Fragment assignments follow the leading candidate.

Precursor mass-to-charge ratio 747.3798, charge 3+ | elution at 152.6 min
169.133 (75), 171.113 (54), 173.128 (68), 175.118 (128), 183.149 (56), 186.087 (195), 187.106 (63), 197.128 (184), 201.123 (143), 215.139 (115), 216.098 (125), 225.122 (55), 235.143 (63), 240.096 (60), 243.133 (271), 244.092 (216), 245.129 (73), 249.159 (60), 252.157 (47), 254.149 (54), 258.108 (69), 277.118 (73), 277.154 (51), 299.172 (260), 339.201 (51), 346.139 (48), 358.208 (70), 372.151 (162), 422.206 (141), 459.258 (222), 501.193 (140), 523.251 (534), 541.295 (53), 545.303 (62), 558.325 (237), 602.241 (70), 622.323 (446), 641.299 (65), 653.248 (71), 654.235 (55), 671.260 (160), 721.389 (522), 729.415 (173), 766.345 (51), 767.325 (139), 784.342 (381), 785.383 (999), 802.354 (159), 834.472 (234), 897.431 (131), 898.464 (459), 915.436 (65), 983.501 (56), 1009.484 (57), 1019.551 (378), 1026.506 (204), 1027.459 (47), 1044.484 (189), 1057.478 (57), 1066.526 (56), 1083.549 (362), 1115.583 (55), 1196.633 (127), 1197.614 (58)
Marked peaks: 171.11 -> LG internal, 186.09 -> GQ internal, 201.12 -> y2-NH3, 215.14 -> LE-CO internal, 216.10 -> a2, 225.12 -> LE-H2O internal, 240.10 -> EQ-H2O internal, 243.13 -> LE internal, 244.09 -> b2, 249.16 -> LY-CO internal, 258.11 -> EQ internal, 277.15 -> LY internal, 299.17 -> LGQ internal, 358.21 -> y4-CH4SO, 372.15 -> b3, 422.21 -> y4, 459.26 -> y5-CH4SO, 501.19 -> b4, 523.25 -> y5, 558.33 -> y6-CH4SO, 602.24 -> b5, 622.32 -> y6, 671.26 -> b6-H2O, 721.39 -> y7-CH4SO, 784.34 -> b7-H2O, 785.38 -> y7, 802.35 -> b7, 834.47 -> y8-CH4SO, 897.43 -> b8-H2O, 898.46 -> y8, 915.44 -> b8, 1019.55 -> y10-CH4SO, 1027.46 -> b9-NH3, 1044.48 -> b9, 1066.53 -> y10-NH3, 1083.55 -> y10, 1196.63 -> y11
Best match: NEQETSILELGQLYVTM(+15.99)GAK, probability 90%
Modified residues: oxidation on M17
Formula: C96H158N24O35S
Error: +6.0 ppm
From protein: 26S proteasome regulatory subunit RPN6 (RPN6, Q12377)
Species: Saccharomyces cerevisiae
Measured neutral mass: 2239.118 Da
Order taken from the database: N1-E2, S6-I7, G11-Q12, M17-K20

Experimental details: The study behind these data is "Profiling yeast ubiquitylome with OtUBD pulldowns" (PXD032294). Sample species: Saccharomyces cerevisiae. Experimental condition: material: whole cell lysate, affinity pulldown eluate; medium: YPD; time: mid-exponential phase. Proteins were proteolysed with trypsin. The instrument in this experiment was Q Exactive.